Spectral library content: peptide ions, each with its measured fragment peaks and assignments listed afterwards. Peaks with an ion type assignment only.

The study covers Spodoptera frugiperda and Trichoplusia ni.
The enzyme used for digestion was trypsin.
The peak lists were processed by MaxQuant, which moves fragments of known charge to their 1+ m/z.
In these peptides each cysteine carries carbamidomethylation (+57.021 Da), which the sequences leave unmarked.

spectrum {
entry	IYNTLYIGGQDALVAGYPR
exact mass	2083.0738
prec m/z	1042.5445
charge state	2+
| m/z | intensidade | atribuição |
| :--- | :--- | :--- |
| 136.076 | 184 | immonium Y |
| 175.119 | 66 | y1 |
| 188.103 | 35 | internal NT-CO |
| 197.129 | 30 | internal TL-H2O |
| 198.087 | 62 | internal NT-H2O |
| 215.139 | 56 | internal TL |
| 216.098 | 115 | internal NT |
| 249.160 | 172 | a2 |
| 255.145 | 73 | y2-NH3 |
| 272.172 | 169 | y2 |
| 277.155 | 238 | b2 |
| 278.114 | 108 | internal YN |
| 311.171 | 76 | internal NTL-H2O |
| 329.183 | 96 | internal NTL |
| 360.192 | 39 | internal TLY-H2O |
| 361.151 | 168 | internal YNT-H2O |
| 378.203 | 40 | internal TLY |
| 379.162 | 114 | internal YNT |
| 390.240 | 42 | internal LYI |
| 391.198 | 69 | b3 |
| 435.234 | 34 | y3 |
| 464.250 | 41 | a4 |
| 474.235 | 155 | b4-H2O |
| 492.249 | 255 | b4 |
| 563.294 | 182 | y5 |
| 577.334 | 33 | a5 |
| 587.319 | 59 | b5-H2O |
| 605.329 | 60 | b5 |
| 662.362 | 85 | y6 |
| 750.382 | 31 | b6-H2O |
| 751.371 | 57 | b6-NH3 |
| 768.387 | 32 | b6 |
| 775.450 | 47 | y7 |
| 846.483 | 333 | y8 |
| 961.516 | 82 | y9 |
| 1089.573 | 44 | y10 |
| 1146.586 | 235 | y11 |
| 1186.584 | 34 | y12-NH3 |
| 1203.612 | 1000 | y12 |
| 1316.697 | 561 | y13 |
| 1479.760 | 623 | y14 |
| 1592.846 | 79 | b15 |
| 1693.885 | 29 | y16 |
}
Certainty: 0.99

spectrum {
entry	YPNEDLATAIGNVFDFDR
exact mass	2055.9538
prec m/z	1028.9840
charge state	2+
| m/z | intensidade | atribuição |
| :--- | :--- | :--- |
| 120.081 | 179 | immonium F |
| 136.076 | 476 | immonium Y |
| 158.092 | 69 | y1-NH3 |
| 175.119 | 755 | y1 |
| 201.123 | 63 | internal DL-CO |
| 212.103 | 416 | internal PN |
| 229.119 | 48 | internal DL |
| 233.128 | 272 | a2 |
| 244.092 | 159 | internal NE |
| 261.123 | 253 | b2 |
| 290.144 | 70 | y2 |
| 300.154 | 74 | internal DLA |
| 341.145 | 481 | internal PNE |
| 358.139 | 58 | b3-NH3 |
| 359.118 | 140 | internal NED |
| 375.164 | 104 | b3 |
| 437.214 | 678 | y3 |
| 456.172 | 653 | internal PNED |
| 476.210 | 72 | a4 |
| 504.208 | 134 | b4 |
| 552.236 | 167 | y4 |
| 569.257 | 171 | internal PNEDL |
| 619.233 | 265 | b5 |
| 640.291 | 124 | internal PNEDLA |
| 699.308 | 177 | y5 |
| 704.320 | 194 | a6 |
| 732.319 | 72 | b6 |
| 798.375 | 109 | y6 |
| 912.413 | 115 | y7 |
| 969.440 | 941 | y8 |
| 1082.526 | 600 | y9 |
| 1153.562 | 648 | y10 |
| 1236.598 | 50 | y11-H2O |
| 1254.609 | 1000 | y11 |
| 1307.632 | 91 | y12-H2O |
| 1325.645 | 939 | y12 |
| 1438.736 | 180 | y13 |
| 1553.760 | 290 | y14 |
| 1682.798 | 147 | y15 |
| 1796.857 | 219 | y16 |
}
Certainty: 0.99

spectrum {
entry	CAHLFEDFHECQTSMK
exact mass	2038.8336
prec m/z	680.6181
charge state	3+
| m/z | intensidade | atribuição |
| :--- | :--- | :--- |
| 110.072 | 1000 | immonium H |
| 120.081 | 203 | immonium F |
| 129.102 | 297 | y1-H2O |
| 130.086 | 244 | y1-NH3 |
| 133.043 | 56 | a1 |
| 147.113 | 306 | y1 |
| 204.080 | 174 | a2 |
| 209.104 | 59 | internal AH |
| 223.155 | 141 | internal HL-CO |
| 232.075 | 39 | b2 |
| 233.165 | 39 | internal LF-CO |
| 249.125 | 29 | internal FE-CO |
| 251.151 | 193 | internal HL |
| 261.161 | 32 | internal LF |
| 267.107 | 70 | internal HE |
| 277.118 | 35 | internal FE |
| 278.153 | 129 | y2 |
| 285.134 | 135 | internal FH |
| 351.123 | 67 | b3-H2O |
| 365.185 | 75 | y3 |
| 369.133 | 401 | b3 |
| 392.145 | 36 | internal FED |
| 454.223 | 65 | a4 |
| 466.235 | 69 | y4 |
| 482.219 | 142 | b4 |
| 629.285 | 66 | b5 |
| 723.783 | 30 | b11++ |
| 754.322 | 143 | y6 |
| 758.329 | 40 | b6 |
| 865.350 | 56 | y7-H2O |
| 883.363 | 260 | y7 |
| 1020.424 | 363 | b8 |
| 1167.493 | 148 | y9 |
| 1286.530 | 59 | b10 |
| 1558.632 | 90 | y12 |
| 1574.606 | 38 | b12 |
| 1671.712 | 83 | y13 |
| 1744.695 | 135 | b14-H2O |
| 1808.778 | 77 | y14 |
}
Certainty: 0.99

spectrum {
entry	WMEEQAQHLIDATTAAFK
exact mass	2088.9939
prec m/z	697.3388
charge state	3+
| m/z | intensidade | atribuição |
| :--- | :--- | :--- |
| 110.072 | 342 | immonium H |
| 120.081 | 632 | immonium F |
| 129.102 | 298 | y1-H2O |
| 130.086 | 212 | y1-NH3 |
| 147.113 | 372 | y1 |
| 159.092 | 1000 | immonium W |
| 290.132 | 345 | a2 |
| 294.181 | 333 | y2 |
| 365.218 | 177 | y3 |
| 436.256 | 92 | y4 |
| 537.304 | 66 | y5 |
| 824.410 | 213 | y8 |
| 937.498 | 265 | y9 |
| 1023.392 | 61 | b8-NH3 |
| 1050.582 | 174 | y10 |
| 1187.646 | 118 | y11 |
| 1497.769 | 91 | y14-NH3 |
| 1754.869 | 87 | y16-H2O |
| 1903.924 | 110 | y17 |
}
Certainty: 0.99

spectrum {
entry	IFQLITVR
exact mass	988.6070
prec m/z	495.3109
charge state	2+
| m/z | intensidade | atribuição |
| :--- | :--- | :--- |
| 120.081 | 1000 | immonium F |
| 158.092 | 62 | y1-NH3 |
| 173.129 | 54 | internal TV-CO |
| 175.119 | 395 | y1 |
| 197.129 | 83 | internal IT-H2O |
| 201.123 | 86 | internal TV |
| 214.156 | 55 | internal QL-CO |
| 215.139 | 49 | internal IT |
| 233.165 | 551 | a2 |
| 242.150 | 66 | internal QL |
| 261.160 | 156 | b2 |
| 274.188 | 57 | y2 |
| 276.134 | 206 | internal FQ |
| 358.209 | 74 | y3-NH3 |
| 375.235 | 276 | y3 |
| 389.219 | 145 | b3 |
| 488.320 | 408 | y4 |
| 601.403 | 629 | y5 |
| 711.451 | 281 | y6-H2O |
| 712.438 | 199 | y6-NH3 |
| 729.462 | 864 | y6 |
| 876.531 | 343 | y7 |
}
Certainty: 0.99